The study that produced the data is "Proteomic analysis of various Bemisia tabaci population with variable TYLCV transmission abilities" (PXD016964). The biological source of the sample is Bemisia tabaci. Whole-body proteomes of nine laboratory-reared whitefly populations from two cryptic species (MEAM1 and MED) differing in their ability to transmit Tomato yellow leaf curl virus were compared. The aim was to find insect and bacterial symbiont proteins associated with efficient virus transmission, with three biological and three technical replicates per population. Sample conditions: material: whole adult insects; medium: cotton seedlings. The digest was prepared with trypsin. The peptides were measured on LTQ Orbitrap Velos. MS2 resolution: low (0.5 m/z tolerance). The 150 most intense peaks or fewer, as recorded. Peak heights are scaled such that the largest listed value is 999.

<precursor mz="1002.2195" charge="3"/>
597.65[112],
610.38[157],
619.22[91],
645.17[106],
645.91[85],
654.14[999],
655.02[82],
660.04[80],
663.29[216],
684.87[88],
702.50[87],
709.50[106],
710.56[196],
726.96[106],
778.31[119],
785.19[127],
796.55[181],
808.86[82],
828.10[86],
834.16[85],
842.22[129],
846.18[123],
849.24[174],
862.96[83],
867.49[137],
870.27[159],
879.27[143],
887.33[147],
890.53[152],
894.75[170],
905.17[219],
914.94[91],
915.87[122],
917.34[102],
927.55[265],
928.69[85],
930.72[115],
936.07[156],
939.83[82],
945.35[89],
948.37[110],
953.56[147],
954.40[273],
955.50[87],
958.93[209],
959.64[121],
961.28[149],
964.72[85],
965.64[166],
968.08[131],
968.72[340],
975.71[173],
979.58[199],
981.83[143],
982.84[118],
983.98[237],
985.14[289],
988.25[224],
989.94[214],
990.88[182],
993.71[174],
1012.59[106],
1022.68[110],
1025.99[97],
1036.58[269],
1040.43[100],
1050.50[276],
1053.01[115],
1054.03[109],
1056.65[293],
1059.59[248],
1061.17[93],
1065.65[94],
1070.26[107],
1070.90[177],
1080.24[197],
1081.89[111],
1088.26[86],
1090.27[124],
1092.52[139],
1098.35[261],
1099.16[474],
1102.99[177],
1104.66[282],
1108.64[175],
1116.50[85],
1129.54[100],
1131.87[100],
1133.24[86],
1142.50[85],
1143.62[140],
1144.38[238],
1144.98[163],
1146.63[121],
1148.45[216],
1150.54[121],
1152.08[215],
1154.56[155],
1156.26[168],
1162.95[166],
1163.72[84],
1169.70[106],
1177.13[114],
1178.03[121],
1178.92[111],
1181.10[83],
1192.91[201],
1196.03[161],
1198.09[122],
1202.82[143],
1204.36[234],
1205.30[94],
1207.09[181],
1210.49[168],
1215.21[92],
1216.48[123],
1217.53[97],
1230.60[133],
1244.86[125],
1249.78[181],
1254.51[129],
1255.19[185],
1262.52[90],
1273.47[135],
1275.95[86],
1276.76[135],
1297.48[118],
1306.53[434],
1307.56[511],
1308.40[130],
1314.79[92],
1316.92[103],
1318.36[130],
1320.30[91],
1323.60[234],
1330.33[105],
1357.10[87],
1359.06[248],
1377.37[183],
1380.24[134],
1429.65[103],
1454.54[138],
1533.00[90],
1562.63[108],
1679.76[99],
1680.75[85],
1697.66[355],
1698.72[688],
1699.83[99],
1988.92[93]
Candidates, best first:
  VVAVIGAVVDVQFDGDLPPILNALEVAN[Deamidated]R: about even
  VVAVIGAVVDVQFDGDLPPILN[Deamidated]ALEVANR: less likely
Observed mass: 3003.637 Da
Fragment ions under the best match: 610.38 b(7) | 654.14 y(12)^2 | 702.50 y(6) | 709.50 b(8) | 887.33 y(8) | 1022.68 b(11) | 1059.59 b(21)^2 | 1099.16 y(20)^2 | 1150.54 b(12) | 1198.09 y(22)^2 | 1210.49 y(11) | 1273.47 b(25)^2 | 1307.56 y(12) | 1308.40 y(12)+i | 1697.66 b(17)